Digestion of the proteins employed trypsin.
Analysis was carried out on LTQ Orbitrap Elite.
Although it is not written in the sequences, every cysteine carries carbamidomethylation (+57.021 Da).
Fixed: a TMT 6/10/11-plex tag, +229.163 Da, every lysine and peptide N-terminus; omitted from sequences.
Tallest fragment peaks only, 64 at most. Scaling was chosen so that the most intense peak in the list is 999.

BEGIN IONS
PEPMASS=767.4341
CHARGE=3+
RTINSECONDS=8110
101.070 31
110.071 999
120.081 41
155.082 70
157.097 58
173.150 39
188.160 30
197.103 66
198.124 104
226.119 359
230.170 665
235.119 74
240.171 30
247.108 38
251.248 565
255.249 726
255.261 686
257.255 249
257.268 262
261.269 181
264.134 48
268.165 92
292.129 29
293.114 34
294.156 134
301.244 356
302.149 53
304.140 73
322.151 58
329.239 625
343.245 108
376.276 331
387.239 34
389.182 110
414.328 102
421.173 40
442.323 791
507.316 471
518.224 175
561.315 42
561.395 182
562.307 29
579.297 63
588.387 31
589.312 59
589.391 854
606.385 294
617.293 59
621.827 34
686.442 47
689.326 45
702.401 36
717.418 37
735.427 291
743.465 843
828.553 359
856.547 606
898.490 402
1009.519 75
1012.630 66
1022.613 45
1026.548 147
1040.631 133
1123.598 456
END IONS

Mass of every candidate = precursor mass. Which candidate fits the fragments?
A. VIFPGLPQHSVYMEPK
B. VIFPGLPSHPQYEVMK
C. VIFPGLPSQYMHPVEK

VIFPGLPSHPQYEVMK (B). Count the b and y ions that match: 7 for A, 15 for B and 9 for C.

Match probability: 0.99
Annotated peaks:
110.07  immonium H
589.39  b3
743.47  b5
442.32  b2
230.17  tag ion
329.24  b1
856.55  b6
507.32  y2
1123.60  y7
898.49  y5
226.12  internal PQ
828.55  a6
301.24  a1
376.28  y1
606.39  y3
735.43  y4
561.40  a3
518.22  internal PQYE
1026.55  y6
1040.63  b8
389.18  internal PQY
198.12  internal PQ-CO
414.33  a2
268.17  internal PGL
1009.52  y6-NH3
235.12  internal HP
304.14  internal PSH-H2O
155.08  internal PG
617.29  internal PQYEV
589.31  internal PGLPSH
322.15  internal PSH
302.15  internal FPG
264.13  internal QY-CO
686.44  b4
120.08  immonium F
421.17  internal QYE
717.42  y4-H2O
293.11  internal YE
621.83  y8-H2O^2
101.07  immonium Q
292.13  internal QY
562.31  y7^2